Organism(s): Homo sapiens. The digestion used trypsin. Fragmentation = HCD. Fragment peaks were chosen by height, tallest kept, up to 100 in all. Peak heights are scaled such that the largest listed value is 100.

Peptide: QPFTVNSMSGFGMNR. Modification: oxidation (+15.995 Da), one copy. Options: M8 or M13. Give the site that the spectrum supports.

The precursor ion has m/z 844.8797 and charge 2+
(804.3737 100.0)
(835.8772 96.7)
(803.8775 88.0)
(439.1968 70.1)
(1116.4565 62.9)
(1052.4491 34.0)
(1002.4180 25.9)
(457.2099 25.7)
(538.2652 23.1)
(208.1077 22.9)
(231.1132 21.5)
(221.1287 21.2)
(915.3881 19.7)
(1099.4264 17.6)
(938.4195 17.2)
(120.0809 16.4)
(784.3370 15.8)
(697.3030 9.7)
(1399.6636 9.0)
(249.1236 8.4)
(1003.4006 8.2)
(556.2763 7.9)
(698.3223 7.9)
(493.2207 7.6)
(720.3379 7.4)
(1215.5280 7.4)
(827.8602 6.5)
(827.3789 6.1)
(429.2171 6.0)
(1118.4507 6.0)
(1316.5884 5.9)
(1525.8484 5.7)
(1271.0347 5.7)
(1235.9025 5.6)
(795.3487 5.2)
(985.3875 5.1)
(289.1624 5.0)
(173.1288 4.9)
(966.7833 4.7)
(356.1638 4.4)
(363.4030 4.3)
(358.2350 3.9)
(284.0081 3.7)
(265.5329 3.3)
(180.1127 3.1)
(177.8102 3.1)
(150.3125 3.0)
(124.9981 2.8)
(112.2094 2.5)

The fragment evidence, y4 at 493.2207, y6 at 697.3030 and y7 at 784.3370, agrees with M13 but not with M8. The site turns out to be M13: QPFTVNSMSGFGM(ox)NR.

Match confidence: 99%
Interpreted peaks:
120.0809	imm. F
208.1077	b2-H2O
221.1287	internal FT-CO
231.1132	internal FT-H2O
249.1236	internal FT
289.1624	y2
356.1638	b3-NH3
457.2099	b4-NH3
493.2207	y4
556.2763	b5-NH3
697.3030	y6
784.3370	y7
835.8772	precursor-H2O++
915.3881	y8
938.4195	y9-CH4SO
985.3875	y9-NH3
1002.4180	y9
1099.4264	y10-NH3
1116.4565	y10
1215.5280	y11
1316.5884	y12